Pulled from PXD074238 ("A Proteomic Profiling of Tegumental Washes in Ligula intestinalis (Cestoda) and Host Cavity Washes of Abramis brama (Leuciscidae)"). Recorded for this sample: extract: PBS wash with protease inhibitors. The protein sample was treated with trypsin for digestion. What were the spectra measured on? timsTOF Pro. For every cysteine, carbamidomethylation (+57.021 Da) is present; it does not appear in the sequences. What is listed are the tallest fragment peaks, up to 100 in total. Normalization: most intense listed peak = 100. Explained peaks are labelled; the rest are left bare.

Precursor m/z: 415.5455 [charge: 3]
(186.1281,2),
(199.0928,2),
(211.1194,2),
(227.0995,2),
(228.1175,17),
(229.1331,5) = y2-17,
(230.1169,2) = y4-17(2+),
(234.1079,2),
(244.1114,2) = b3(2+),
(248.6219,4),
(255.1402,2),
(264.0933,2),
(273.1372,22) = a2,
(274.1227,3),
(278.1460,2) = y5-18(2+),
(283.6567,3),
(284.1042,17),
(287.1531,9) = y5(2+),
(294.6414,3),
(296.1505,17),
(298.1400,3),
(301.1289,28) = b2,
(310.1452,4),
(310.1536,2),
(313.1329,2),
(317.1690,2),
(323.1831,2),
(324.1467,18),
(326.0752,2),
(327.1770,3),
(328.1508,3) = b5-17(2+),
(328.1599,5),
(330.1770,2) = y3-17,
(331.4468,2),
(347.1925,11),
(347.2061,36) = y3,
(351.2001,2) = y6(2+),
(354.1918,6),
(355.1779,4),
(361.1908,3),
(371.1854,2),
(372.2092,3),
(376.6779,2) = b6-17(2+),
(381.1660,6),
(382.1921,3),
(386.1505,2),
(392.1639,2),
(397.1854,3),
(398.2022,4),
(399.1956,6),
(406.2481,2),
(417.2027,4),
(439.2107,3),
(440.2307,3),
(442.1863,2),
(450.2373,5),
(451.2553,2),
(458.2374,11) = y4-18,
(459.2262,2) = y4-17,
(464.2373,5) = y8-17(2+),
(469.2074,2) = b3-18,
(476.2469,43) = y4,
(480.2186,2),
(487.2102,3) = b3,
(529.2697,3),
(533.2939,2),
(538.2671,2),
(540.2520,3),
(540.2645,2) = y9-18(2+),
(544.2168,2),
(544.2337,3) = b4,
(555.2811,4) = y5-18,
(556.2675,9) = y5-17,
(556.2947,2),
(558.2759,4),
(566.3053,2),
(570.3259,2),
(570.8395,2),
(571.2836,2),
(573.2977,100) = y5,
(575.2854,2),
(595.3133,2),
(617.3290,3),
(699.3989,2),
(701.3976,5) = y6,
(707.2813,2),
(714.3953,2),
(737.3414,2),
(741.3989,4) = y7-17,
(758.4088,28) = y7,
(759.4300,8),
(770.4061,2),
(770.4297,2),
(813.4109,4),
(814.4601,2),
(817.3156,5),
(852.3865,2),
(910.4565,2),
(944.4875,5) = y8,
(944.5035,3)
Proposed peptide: FH(ox)WGKPETAR - 0.75
Precursor neutral mass: 1243.615 Da